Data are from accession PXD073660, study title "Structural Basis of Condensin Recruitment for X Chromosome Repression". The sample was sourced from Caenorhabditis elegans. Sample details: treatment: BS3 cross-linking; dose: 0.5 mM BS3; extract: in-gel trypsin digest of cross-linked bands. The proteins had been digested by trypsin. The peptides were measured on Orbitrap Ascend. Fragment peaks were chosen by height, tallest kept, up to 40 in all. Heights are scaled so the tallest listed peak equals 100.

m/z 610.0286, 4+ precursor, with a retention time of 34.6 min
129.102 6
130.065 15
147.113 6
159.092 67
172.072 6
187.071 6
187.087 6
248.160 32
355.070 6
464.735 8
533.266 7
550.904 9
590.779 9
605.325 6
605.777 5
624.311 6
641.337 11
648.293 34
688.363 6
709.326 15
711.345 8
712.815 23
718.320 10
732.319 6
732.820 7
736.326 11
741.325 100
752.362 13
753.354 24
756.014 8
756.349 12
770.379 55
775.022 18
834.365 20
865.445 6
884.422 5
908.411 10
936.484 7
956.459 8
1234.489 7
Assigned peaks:
147.11,y1 +K
248.16,y2 +T
605.33,y5 +KND
752.36,y6 +M[Oxidation]
865.45,y7 +I
936.48,y8 +A
533.27,y9^2 +E
590.78,y10^2 +D
648.29,y11^2 +D
712.82,y12^2 +E
741.33,y13^2 +G
834.37,y14^2 +W
718.32,y18^3
756.01,y19^3 +I
775.02,y20^3 +G
172.07,b2 +NG
641.34,b6
770.38,b7 +E
956.46,b8 +W
129.10,y1-H2O
688.36,y6-CH4SO
709.33,y13-CH4SO^2
732.32,y13-H2O^2
624.31,b6-NH3
753.35,b7-NH3
605.78,p-NH3^4
187.07,internal GE
159.09,imm. W
732.82,y13-H2O^2+i
756.35,y19^3+i
First choice: NGIRAEEWGEDDEAIM[Oxidation]KNDTK [high]
Calculated monoisotopic mass: 2436.0863 Da
Bonds covered: 16 of 20
Protein match: Condensin complex subunit dpy-26 (dpy-26, G5EGE9)
Residues: 501-521
Species: Caenorhabditis elegans
Order taken from the database: R4-E6, K17-D19